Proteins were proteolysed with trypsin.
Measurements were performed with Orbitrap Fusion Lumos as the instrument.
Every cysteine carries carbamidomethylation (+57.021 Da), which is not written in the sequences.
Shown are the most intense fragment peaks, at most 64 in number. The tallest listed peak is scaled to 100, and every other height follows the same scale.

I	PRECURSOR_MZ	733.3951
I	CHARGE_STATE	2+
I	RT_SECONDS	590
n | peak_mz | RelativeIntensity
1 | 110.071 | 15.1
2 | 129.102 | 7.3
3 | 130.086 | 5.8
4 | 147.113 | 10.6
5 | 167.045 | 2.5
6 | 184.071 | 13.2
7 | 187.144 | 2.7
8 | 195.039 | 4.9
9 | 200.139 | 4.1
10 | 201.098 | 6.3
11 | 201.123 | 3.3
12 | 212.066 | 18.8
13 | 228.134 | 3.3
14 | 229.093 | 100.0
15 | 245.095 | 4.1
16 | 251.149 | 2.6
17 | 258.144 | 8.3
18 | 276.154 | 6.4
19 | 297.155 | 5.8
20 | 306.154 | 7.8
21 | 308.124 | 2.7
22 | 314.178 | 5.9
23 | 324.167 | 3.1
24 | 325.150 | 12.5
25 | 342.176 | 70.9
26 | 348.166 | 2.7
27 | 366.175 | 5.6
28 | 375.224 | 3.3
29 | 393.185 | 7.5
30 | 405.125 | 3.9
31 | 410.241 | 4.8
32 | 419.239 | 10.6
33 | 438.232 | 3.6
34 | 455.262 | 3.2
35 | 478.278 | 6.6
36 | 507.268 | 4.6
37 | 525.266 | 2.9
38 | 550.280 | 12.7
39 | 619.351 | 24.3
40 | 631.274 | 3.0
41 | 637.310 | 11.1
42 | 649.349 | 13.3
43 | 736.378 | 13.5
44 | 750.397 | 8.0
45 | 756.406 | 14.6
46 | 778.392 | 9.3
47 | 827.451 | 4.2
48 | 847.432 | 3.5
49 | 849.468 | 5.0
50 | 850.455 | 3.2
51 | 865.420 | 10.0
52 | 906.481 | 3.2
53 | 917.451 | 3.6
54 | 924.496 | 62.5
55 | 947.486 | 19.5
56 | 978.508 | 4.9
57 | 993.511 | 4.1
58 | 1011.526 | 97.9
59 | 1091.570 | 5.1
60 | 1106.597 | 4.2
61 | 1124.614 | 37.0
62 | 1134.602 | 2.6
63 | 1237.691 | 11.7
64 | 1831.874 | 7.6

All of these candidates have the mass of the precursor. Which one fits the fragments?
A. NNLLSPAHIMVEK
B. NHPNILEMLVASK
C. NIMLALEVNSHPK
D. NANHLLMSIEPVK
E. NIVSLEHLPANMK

Choice A (NNLLSPAHIMVEK). A count of matched b and y ions gives 15 for A, 1 for B, 2 for C, 2 for D and 2 for E.

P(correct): 0.99
Annotated peaks:
- 110.071: H immonium
- 129.102: y1-H2O
- 130.086: y1-NH3
- 147.113: y1
- 200.139: internal NL-CO
- 201.098: a2
- 201.123: internal LS
- 212.066: b2-NH3
- 228.134: internal NL
- 229.093: b2
- 251.149: internal HI
- 258.144: y2-H2O
- 276.154: y2
- 306.154: internal PAH
- 314.178: a3
- 324.167: b3-H2O
- 325.150: b3-NH3
- 342.176: b3
- 375.224: y3
- 393.185: internal SPAH
- 419.239: internal PAHI
- 438.232: b4-NH3
- 455.262: b4
- 525.266: b5-NH3
- 550.280: internal PAHIM
- 619.351: y5
- 649.349: internal PAHIMV
- 756.406: y6
- 827.451: y7
- 847.432: b8
- 906.481: y8-H2O
- 924.496: y8
- 993.511: y9-H2O
- 1011.526: y9
- 1091.570: b10
- 1106.597: y10-H2O
- 1124.614: y10
- 1237.691: y11